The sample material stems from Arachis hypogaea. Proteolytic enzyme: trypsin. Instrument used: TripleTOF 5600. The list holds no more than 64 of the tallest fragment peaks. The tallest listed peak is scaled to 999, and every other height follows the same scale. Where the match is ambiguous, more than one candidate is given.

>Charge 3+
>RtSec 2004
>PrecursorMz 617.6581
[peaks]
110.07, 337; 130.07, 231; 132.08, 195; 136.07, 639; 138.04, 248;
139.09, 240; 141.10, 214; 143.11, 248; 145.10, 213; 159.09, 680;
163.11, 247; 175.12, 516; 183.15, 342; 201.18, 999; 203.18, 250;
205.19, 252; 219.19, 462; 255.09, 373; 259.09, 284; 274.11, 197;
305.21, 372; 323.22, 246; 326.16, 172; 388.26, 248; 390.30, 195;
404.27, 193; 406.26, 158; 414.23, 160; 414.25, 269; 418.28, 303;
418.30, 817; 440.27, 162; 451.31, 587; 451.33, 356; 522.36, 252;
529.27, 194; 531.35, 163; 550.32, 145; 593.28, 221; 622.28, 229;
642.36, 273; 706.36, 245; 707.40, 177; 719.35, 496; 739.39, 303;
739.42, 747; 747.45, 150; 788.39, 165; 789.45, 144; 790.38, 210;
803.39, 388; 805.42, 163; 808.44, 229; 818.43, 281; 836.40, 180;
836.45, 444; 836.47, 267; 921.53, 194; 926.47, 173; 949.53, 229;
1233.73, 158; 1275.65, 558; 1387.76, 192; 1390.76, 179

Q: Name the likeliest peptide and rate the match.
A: [iTRAQ8plex]-LMTGELVPIDGM[Oxidation]VR 98%

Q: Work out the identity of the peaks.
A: 175.12 -> y1 +R, 593.28 -> y5, 706.36 -> y6 +I, 418.30 -> b1 +[iTRAQ8plex]-L, 707.40 -> b4 +MTG, 836.45 -> b5 +E, 949.53 -> b6 +L, 414.25 -> y4-CH4SO, 529.27 -> y5-CH4SO, 642.36 -> y6-CH4SO, 818.43 -> b5-H2O, 390.30 -> a1, 921.53 -> a6, 305.21 -> intact tag